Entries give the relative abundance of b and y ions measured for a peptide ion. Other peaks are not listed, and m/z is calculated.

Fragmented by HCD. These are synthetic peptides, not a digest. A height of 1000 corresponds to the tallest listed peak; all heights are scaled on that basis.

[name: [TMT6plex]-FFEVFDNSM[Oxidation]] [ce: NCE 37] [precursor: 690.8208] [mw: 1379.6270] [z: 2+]
mz	RelativeIntensity	ion
653.350	1000	b3
752.418	580	b4
166.053	330	y1
1014.513	300	b6
253.085	240	y2
377.239	200	b1
524.307	190	b2
899.486	140	b5
1128.556	70	b7
367.128	10	y3
1215.588	10	b8

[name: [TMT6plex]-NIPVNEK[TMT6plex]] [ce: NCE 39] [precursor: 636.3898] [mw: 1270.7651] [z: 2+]
mz	RelativeIntensity	ion
344.213	1000	b1
815.482	940	y5
457.297	600	b2
376.276	220	y1
619.361	220	y3
505.318	100	y2
718.430	80	y4
653.418	60	b4
896.504	50	b6
554.350	30	b3
408.245	10	y5 2+

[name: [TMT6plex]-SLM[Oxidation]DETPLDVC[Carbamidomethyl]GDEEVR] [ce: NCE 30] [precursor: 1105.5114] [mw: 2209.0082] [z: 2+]
mz	RelativeIntensity	ion
963.420	1000	y8
1288.584	690	y11
532.273	540	y4
1518.674	400	y13
274.187	350	y2
317.202	290	b1
1247.603	280	b9
692.349	270	b4
1389.631	260	y12
922.439	240	b6
175.119	230	y1
430.286	230	b2
821.391	160	b5
864.352	130	y7
1078.447	120	y9
1633.701	120	y14
403.230	110	y3
704.321	90	y6
1346.671	70	b10
577.322	60	b3
1678.750	60	b13
1132.576	50	b8
1191.531	40	y10
647.299	30	y5
1780.736	30	y15
1936.835	30	b15
1506.702	20	b11
644.796	10	y11 2+
1019.492	10	b7
1807.793	10	b14

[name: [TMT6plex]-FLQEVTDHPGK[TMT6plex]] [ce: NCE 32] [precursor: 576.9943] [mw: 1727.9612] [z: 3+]
mz	RelativeIntensity	ion
530.350	1000	y3
1062.567	420	b7
747.424	210	b4
265.679	200	y3 2+
600.317	200	b8 2+
433.297	160	y2
334.208	130	y4 2+
846.492	90	b5
376.276	70	y1
618.381	70	b3
947.540	60	b6
490.323	50	b2
491.780	40	y7 2+
377.239	30	b1
442.245	30	y6 2+
667.409	30	y4
782.436	30	y5
883.484	30	y6
1199.626	30	b8
391.722	20	y5 2+
676.872	20	y10 2+
556.301	10	y8 2+
620.330	10	y9 2+